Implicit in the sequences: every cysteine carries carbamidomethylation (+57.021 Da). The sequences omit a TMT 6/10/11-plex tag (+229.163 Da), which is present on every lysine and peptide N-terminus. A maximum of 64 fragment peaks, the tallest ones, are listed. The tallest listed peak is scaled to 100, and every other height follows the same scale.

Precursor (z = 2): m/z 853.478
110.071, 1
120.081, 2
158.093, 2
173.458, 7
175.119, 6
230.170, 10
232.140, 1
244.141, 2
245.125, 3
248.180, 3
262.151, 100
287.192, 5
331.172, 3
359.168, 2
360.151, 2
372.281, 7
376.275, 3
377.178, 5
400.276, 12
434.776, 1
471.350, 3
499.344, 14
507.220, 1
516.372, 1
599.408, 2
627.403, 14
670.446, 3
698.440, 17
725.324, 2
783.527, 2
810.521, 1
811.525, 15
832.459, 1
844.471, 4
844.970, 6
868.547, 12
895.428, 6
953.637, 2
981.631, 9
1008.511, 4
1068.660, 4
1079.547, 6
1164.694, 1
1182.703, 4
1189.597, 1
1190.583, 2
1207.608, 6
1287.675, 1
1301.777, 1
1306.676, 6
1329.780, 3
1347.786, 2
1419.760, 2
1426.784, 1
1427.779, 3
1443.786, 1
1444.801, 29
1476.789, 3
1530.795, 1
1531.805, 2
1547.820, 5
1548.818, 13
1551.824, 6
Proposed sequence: GLVQALGLSNFN(deam)SR, near certain, 99%
Formula: C72[13C]4H125N20[15N]O23 | Calculated monoisotopic mass: 1704.9362 Da | Share of listed intensity explained: 85% | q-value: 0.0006 | Organism: Homo sapiens | Measured neutral mass: 1704.941 Da | Order not shown by the fragments: none
Marked peaks:
262.15	y2
1444.80	b12
698.44	b5
811.53	b6
627.40	b4
499.34	b3
868.55	b7
400.28	b2
230.17	intact tag
981.63	b8
372.28	a2
1079.55	y10
175.12	y1
895.43	y8
1207.61	y11
844.97	precursor-17^2+
1306.68	y12
377.18	y3
287.19	b1
1008.51	y9
1068.66	b9
844.47	precursor-18^2+
1182.70	b10
245.13	y2-17
1427.78	b12-17
471.35	a3
670.45	a5
1329.78	b11
359.17	y3-18
725.32	y6
120.08	Imm-F
953.64	a8
1190.58	y11-17
783.53	a6
360.15	y3-17
244.14	y2-18
158.09	y1-17
599.41	a4
1419.76	y13
507.22	y4-17
1301.78	a11
1164.69	b10-18
1189.60	y11-18
1426.78	b12-18

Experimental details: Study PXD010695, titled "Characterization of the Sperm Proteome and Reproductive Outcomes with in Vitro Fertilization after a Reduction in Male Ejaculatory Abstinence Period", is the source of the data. The sample is from Homo sapiens. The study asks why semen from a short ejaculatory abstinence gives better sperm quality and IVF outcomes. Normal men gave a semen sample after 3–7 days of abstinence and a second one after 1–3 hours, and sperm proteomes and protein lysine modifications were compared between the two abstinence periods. Recorded for this sample: material: sperm from semen; clinical group: normal. Protein cleavage by trypsin. Instrument and fragmentation method: Orbitrap Fusion, HCD.